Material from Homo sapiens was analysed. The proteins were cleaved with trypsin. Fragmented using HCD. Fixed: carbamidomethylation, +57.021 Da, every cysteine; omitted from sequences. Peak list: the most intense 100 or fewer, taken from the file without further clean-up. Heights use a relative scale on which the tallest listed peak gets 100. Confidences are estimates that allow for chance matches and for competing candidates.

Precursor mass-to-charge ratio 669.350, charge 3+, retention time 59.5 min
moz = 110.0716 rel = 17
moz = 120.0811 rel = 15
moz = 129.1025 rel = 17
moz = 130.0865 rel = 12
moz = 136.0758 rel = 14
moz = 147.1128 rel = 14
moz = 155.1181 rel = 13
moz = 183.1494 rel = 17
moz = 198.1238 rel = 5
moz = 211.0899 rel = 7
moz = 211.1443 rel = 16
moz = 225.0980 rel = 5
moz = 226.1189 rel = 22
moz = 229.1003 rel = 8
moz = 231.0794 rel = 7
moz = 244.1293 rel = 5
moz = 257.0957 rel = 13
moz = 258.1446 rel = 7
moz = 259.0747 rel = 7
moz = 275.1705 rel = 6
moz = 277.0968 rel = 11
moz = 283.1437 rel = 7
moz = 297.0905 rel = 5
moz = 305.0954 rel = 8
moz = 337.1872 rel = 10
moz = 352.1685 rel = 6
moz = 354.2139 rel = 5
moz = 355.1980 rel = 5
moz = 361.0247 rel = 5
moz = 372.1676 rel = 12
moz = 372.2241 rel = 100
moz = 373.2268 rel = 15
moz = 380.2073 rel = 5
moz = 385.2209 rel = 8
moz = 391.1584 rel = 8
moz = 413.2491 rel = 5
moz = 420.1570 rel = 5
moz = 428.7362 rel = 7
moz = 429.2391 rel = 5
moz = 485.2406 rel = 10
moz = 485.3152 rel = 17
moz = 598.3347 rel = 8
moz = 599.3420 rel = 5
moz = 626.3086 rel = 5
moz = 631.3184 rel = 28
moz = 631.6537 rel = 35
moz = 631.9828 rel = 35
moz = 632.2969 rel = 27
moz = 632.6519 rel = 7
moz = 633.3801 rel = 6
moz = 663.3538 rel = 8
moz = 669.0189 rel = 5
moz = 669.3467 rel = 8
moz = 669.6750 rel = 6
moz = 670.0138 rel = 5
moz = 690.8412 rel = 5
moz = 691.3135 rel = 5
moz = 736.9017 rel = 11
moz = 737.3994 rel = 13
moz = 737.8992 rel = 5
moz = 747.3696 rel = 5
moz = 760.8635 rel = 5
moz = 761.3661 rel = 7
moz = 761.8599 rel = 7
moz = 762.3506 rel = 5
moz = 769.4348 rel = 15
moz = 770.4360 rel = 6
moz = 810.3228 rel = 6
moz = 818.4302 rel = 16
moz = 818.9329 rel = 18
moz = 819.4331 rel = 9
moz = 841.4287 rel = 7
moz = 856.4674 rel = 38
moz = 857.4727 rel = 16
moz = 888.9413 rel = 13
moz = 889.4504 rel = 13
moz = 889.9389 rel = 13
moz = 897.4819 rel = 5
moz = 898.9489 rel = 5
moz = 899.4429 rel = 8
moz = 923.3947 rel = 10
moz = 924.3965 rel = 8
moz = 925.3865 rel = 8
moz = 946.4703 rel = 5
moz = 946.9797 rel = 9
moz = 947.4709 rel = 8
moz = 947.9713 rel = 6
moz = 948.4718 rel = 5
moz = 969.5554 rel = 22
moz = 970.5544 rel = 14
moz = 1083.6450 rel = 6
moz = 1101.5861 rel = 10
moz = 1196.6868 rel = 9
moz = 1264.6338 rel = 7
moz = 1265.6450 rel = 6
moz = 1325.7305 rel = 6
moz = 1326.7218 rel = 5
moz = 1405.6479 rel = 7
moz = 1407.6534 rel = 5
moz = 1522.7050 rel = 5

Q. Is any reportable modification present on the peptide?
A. None.

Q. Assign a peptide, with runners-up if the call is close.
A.
  LPCYFENLLSHFLPQK - probable, 90%

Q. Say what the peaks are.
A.
* 372.22 = y3
* 856.47 = y7
* 631.65 = y15³⁺
* 631.98 = y15³⁺+i
* 226.12 = int PQ
* 969.56 = y8
* 818.93 = y13²⁺+i
* 129.10 = y1-H2O
* 485.32 = y4
* 110.07 = imm. H
* 183.15 = a2
* 818.43 = y13²⁺
* 857.47 = y7+i
* 211.14 = b2
* 769.43 = y6
* 120.08 = imm. F
* 373.23 = y3+i
* 147.11 = y1
* 136.08 = imm. Y
* 970.55 = y8+i
* 737.40 = y12²⁺+i
* 130.09 = y1-NH3
* 372.17 = int SHF
* 736.90 = y12²⁺
* 946.98 = y15²⁺
* 819.43 = y13²⁺+2i
* 1196.69 = y10
* 663.35 = y11²⁺
* 669.35 = parent³⁺
* 385.22 = y6²⁺
* 391.16 = int FEN
* 428.74 = y7²⁺
* 761.37 = b12²⁺
* 258.14 = y2-NH3
* 1325.73 = y11
* 770.44 = y6+i
* 669.68 = parent³⁺+i
* 275.17 = y2
* 225.10 = int SH
* 737.90 = y12²⁺+2i
* 354.21 = y3-H2O
* 670.01 = parent³⁺+2i
* 198.12 = int PQ-CO
* 429.24 = y7²⁺+i
* 355.20 = y3-NH3